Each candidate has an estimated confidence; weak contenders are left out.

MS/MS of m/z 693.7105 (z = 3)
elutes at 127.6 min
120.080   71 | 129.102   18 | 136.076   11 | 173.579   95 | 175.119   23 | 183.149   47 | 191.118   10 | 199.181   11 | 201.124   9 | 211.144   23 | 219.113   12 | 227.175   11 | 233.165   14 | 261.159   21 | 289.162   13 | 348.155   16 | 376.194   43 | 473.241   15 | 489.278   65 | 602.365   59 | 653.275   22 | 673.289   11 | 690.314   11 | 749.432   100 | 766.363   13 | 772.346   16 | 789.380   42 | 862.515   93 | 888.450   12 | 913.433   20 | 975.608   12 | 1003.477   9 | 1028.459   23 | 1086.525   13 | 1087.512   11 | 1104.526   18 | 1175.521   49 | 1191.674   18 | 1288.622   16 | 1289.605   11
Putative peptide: FAEVENVVDTILFLLSNR - confident, 99%
PTMs: none | Monoisotopic mass: 2078.1048 Da | Matched intensity: 66% | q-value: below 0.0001 | Protein: L-xylulose reductase (Dcxr, Q91X52) | Position in protein: 209-226 | Observed mass: 2078.110 Da
Peak assignments: 749.432 y6 | 862.515 y7 | 120.080 immonium F | 489.278 y4 | 602.365 y5 | 376.194 y3 | 789.380 b7 | 175.119 y1 | 261.159 internal LF | 1191.674 y10 | 1104.526 b10 | 348.155 b3 | 772.346 b7-17 | 233.165 internal LF-28 | 289.162 y2 | 1086.525 b10-18 | 219.113 b2 | 975.608 y8 | 888.450 b8 | 690.314 b6 | 199.181 internal IL-28 | 227.175 internal IL | 673.289 b6-17 | 191.118 a2 | 201.124 internal LS | 1003.477 b9

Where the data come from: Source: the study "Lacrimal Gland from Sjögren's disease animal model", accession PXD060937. Taxon: Mus musculus. The study compares the lacrimal gland proteome of a mouse model of Sjögren's disease and aqueous-deficient dry eye with wild-type control mice. Lacrimal glands from 38-week-old male NOD-derived NOR/LtJ mice and age- and sex-matched BALB/c controls were analysed by label-free quantitative proteomics. Sample conditions: material: lacrimal gland; strain: NOR/LtJ (NOD-derived); health: Sjögren's disease model (dry eye); time: 38 weeks of age; extract: urea lysate, S-Trap tryptic digest. The digest was prepared with trypsin. Fragmentation: HCD; instrument: Orbitrap Fusion ETD.